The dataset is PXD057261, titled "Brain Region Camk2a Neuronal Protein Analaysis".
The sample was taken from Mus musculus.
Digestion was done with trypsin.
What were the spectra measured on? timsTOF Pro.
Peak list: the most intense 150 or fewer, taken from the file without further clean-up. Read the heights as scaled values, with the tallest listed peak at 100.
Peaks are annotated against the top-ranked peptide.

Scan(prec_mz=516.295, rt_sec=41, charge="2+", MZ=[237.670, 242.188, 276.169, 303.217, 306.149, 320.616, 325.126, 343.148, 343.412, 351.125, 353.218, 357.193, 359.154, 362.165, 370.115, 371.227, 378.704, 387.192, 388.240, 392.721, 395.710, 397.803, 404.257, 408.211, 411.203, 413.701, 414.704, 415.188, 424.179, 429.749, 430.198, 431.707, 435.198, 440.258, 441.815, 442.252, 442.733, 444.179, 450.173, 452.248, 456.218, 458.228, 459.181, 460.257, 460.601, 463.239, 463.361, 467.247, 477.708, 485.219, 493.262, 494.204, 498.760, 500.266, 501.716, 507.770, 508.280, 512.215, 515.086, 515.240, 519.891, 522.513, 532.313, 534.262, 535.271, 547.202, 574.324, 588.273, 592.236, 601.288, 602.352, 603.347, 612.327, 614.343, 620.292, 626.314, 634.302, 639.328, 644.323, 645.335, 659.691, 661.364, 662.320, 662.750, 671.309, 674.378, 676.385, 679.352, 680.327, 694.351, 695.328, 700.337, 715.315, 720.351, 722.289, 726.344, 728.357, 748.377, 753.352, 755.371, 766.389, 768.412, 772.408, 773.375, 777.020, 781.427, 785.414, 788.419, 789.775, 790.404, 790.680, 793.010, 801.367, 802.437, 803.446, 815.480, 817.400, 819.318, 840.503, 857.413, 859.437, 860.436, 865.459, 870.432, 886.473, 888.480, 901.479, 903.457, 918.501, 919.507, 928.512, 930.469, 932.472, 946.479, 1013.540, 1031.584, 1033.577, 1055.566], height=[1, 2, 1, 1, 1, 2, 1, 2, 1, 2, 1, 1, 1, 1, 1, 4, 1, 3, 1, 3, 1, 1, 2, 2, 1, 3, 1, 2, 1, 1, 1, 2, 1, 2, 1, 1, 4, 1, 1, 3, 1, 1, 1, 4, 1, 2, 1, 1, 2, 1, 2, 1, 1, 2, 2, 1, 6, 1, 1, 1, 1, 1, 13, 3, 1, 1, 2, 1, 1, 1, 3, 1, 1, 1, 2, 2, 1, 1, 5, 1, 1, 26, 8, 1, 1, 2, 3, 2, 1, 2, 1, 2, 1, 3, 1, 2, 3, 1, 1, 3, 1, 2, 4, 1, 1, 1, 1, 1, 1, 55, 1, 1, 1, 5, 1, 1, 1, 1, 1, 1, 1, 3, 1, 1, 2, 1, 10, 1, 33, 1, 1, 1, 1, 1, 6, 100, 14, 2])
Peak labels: 303.217: y(2) +RK, 404.257: y(3) +T, 532.313: y(4) +Q, 661.364: y(5) +E, 790.404: y(6) +E, 395.710: y(6)++, 918.501: y(7) +K, 242.188: b(2) +LK, 371.227: b(3) +E, 500.266: b(4) +E, 644.323: y(5)-NH3, 772.408: y(6)-H2O, 773.375: y(6)-NH3, 387.192: y(6)-NH3++, 901.479: y(7)-NH3, 353.218: b(3)-H2O, 306.149: b(5)-NH3++, 1031.584: precursor, 359.154: internal EQT, 919.507: y(7) M+1
Peptide matches:
  LKEEQTRK, 0.98
Modifications: none
Molecular formula: C43H78N14O15
Theoretical neutral mass: 1030.5771 Da
Intensity explained: 60%
Cleavages seen: 6 of 7